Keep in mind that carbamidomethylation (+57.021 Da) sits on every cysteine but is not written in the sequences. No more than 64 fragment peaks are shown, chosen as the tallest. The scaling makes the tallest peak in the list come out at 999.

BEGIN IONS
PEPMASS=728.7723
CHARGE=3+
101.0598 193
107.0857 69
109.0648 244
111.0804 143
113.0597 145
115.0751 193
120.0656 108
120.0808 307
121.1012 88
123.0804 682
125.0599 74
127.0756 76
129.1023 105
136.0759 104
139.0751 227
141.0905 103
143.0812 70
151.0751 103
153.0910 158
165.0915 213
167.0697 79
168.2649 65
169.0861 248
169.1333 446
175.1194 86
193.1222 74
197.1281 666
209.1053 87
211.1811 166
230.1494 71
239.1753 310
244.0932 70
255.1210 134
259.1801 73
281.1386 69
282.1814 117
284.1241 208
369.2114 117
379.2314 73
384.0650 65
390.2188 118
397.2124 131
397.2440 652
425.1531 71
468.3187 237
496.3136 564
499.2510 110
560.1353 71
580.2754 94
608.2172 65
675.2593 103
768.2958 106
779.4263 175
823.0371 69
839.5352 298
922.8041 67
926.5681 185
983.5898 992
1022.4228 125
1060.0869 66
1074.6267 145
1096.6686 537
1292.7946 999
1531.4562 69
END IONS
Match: [+26.0157]-IVTGVPDAIPVIGSPLVELLR
Estimated confidence: high
Modifications: an acetaldehyde adduct on the N-terminus | Monoisotopic mass: 2183.2929 Da | Intensity explained: 44% | Cleavages seen: 10 of 20 | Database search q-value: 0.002 | Stretches of unproven order: I1-V2, T3-G4, P6-A8, P10-V11, P15-L20
Assignments: 1292.7946 is y(12) | 983.5898 is y(9) | 397.2440 is b(4) | 496.3136 is b(5) | 1096.6686 is y(10) | 239.1753 is b(2) | 839.5352 is y(7) | 468.3187 is a(5) | 284.1241 is int. PDA | 926.5681 is y(8) | 779.4263 is b(8) | 211.1811 is a(2) | 282.1814 is int. AIP | 175.1194 is y(1) | 379.2314 is b(4)-H2O

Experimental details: Sample organism: Nicotiana benthamiana. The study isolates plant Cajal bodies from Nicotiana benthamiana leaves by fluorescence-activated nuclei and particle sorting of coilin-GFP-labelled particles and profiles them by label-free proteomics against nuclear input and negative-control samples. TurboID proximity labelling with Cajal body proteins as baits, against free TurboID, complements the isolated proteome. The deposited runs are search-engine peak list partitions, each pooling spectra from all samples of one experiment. Recorded for this sample: material: leaf nuclear fractions and isolated Cajal bodies; extract: fluorescence-activated sorted nuclei and particles, crosslink reversed; method: label-free, Orbitrap Exploris 480, top20 HCD; pooled peak list. Digestion was done with trypsin. The peak lists were processed by MaxQuant, which moves fragments of known charge to their 1+ m/z.